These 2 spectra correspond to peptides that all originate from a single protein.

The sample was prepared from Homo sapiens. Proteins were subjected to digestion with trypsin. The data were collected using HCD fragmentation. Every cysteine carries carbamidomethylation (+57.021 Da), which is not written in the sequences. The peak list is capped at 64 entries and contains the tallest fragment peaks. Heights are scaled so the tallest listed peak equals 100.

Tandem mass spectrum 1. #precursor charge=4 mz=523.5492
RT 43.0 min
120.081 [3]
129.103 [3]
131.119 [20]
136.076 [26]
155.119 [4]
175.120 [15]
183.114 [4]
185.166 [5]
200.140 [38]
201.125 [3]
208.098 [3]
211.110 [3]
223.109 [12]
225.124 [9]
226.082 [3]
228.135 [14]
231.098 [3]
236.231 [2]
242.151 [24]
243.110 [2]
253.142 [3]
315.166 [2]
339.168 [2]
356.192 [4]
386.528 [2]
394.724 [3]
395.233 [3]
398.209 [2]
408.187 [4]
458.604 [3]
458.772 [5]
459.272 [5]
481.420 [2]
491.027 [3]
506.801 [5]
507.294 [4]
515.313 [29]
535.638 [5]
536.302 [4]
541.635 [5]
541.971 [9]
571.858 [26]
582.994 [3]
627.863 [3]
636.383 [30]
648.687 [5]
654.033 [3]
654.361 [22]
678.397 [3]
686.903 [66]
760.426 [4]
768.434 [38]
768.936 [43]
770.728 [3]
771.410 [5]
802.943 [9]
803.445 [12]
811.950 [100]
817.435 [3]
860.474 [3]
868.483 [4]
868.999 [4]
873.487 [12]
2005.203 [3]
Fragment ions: 175.120: y1+ | 394.724: y6++ | 458.772: y7++ | 515.313: y8++ | 571.858: y9++ | 636.383: y10++ | 686.903: y11++ | 768.434: y12++ | 811.950: y13++ | 541.635: y13+++ | 242.151: b2+ | 356.192: b3+ | 771.410: y6-NH3+ | 506.801: y8-NH3++ | 627.863: y10-NH3++ | 802.943: y13-H2O++ | 803.445: y13-NH3++ | 225.124: b2-NH3+ | 339.168: b3-NH3+ | 183.114: int LS-H2O | 200.140: int NL-CO | 201.125: int LS | 228.135: int NL | 231.098: int TE | 243.110: int QN | 315.166: int NLS | 136.076: Imm-Y | 459.272: y7++ iso1 | 768.936: y12++ iso1
Best candidate: LQNLSYTEILKIRQSER - 99%

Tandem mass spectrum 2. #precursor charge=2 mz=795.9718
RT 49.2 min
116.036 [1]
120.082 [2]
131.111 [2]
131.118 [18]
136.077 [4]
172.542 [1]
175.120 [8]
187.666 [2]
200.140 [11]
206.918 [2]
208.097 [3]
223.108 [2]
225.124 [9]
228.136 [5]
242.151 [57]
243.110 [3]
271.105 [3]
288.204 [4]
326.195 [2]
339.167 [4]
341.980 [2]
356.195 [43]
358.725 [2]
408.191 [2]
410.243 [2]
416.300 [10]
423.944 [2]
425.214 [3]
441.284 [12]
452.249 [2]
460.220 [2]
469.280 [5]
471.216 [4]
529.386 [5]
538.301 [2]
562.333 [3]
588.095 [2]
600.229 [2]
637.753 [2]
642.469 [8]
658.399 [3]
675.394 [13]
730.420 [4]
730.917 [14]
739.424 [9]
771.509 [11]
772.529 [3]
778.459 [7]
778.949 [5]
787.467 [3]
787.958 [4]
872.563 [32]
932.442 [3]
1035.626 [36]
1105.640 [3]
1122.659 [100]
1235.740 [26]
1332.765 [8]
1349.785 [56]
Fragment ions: 175.120: y1+ | 288.204: y2+ | 416.300: y3+ | 529.386: y4+ | 642.469: y5+ | 771.509: y6+ | 872.563: y7+ | 1035.626: y8+ | 1122.659: y9+ | 1235.740: y10+ | 1349.785: y11+ | 675.394: y11++ | 739.424: y12++ | 242.151: b2+ | 356.195: b3+ | 469.280: b4+ | 1105.640: y9-NH3+ | 1332.765: y11-NH3+ | 730.420: y12-H2O++ | 730.917: y12-NH3++ | 225.124: b2-NH3+ | 339.167: b3-NH3+ | 452.249: b4-NH3+ | 538.301: b5-H2O+ | 932.442: b8-NH3+ | 441.284: a4+ | 200.140: int NL-CO | 228.136: int NL | 243.110: int QN | 136.077: Imm-Y
Best candidate: LQNLSYTEILKIR - 99%

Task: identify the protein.
Engulfment and cell motility protein 1 (ELMO1, Q92556).

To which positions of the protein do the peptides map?
LQNLSYTEILKIR (506-518), LQNLSYTEILKIRQSER (506-522).

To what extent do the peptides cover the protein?
The peptides include 17 of the 727 residues of the protein (2%).